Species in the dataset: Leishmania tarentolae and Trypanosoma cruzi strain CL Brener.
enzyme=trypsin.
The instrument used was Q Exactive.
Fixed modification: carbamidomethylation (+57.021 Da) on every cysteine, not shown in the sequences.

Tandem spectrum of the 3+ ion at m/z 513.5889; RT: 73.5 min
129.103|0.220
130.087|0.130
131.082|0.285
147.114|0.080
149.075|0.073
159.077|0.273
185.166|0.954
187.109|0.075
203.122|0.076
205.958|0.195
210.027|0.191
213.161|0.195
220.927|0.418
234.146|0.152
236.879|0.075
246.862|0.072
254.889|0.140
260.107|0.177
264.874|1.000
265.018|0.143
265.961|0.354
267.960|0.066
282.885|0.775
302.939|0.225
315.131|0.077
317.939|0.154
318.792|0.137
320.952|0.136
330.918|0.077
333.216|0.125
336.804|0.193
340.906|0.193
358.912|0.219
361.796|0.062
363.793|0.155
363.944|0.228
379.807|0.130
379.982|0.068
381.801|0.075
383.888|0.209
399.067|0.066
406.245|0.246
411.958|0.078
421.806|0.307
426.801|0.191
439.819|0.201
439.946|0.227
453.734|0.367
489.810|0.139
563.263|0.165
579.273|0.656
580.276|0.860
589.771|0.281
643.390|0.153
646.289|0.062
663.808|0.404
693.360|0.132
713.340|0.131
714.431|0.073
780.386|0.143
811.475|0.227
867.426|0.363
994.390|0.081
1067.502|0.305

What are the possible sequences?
{"LVMQNDFKDDVSK": 0.99}

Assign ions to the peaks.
{"y1-H2O+": 129.103, "y1-NH3+": 130.087, "y1+": 147.114, "a2+": 185.166, "b2+": 213.161, "y2+": 234.146, "y3+": 333.216, "y5+": 563.263, "y10-NH3++": 589.771, "y11++": 663.808, "y12++": 713.340, "y9+": 1067.502}

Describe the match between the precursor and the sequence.
Taking 513.5888 as the calculated m/z, the error equals +0.1 ppm.